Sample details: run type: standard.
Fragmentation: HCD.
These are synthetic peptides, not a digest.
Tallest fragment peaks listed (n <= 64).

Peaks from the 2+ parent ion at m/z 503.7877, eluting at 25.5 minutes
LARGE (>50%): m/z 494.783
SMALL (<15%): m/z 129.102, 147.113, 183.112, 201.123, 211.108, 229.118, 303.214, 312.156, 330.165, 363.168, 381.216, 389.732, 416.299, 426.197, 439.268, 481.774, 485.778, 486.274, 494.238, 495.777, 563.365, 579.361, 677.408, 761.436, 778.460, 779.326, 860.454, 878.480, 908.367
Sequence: EVTNFLRK (near certain, 99%)
Elemental formula: C45H75N13O13; Monoisotopic mass: 1005.5607 Da; Mass error: +0.1 ppm; Explained intensity: 88%; Cleavages seen: 7 of 7; Stretches of unproven order: none
Assigned peaks: y1 147.11, y2 303.21, y3 416.30, y4 563.37, y5 677.41, y6 778.46, y6(2+) 389.73, y7(2+) 439.27, b2 229.12, b3 330.17, b7 860.45, y1-H2O 129.10, y6-NH3 761.44, y6-NH3(2+) 381.22, b2-H2O 211.11, b3-H2O 312.16, b4-H2O 426.20, a2 201.12, precursor-H2O(2+) 494.78, internal TNF 363.17